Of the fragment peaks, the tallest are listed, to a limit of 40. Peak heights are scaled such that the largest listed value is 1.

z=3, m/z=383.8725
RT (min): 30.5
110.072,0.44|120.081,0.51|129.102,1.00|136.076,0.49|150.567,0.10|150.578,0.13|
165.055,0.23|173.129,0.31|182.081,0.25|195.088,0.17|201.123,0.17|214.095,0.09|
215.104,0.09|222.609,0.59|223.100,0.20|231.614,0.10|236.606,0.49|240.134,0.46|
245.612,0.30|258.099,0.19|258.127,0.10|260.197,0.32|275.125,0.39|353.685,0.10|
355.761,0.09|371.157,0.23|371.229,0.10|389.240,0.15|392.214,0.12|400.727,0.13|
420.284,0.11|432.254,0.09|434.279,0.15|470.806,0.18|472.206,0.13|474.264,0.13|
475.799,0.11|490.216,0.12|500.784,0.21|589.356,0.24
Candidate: HHNTASLEKL, 99%
Chemical formula: C49H80N16O16; Calculated monoisotopic mass: 1148.5938 Da; Intensity explained: 32%; Bonds covered: 6 of 9; Observed mass: 1148.596 Da
Explained peaks: 110.07 [immonium H]; 195.09 [b3 2+]; 236.61 [b4-H2O 2+]; 245.61 [b4 2+]; 260.20 [y2]; 275.13 [b2]; 371.16 [b3-H2O]; 371.23 [y3-H2O]; 389.24 [y3]; 472.21 [b4-H2O]; 490.22 [b4]; 589.36 [y5]

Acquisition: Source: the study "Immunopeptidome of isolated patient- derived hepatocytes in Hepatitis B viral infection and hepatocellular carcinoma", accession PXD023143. The specimen is from Homo sapiens. Sample conditions: extract: HLA-I bound peptides (immunoprecipitation). The peptides under study were measured in the absence of a protease digestion step. Instrument: Orbitrap Fusion Lumos, HCD.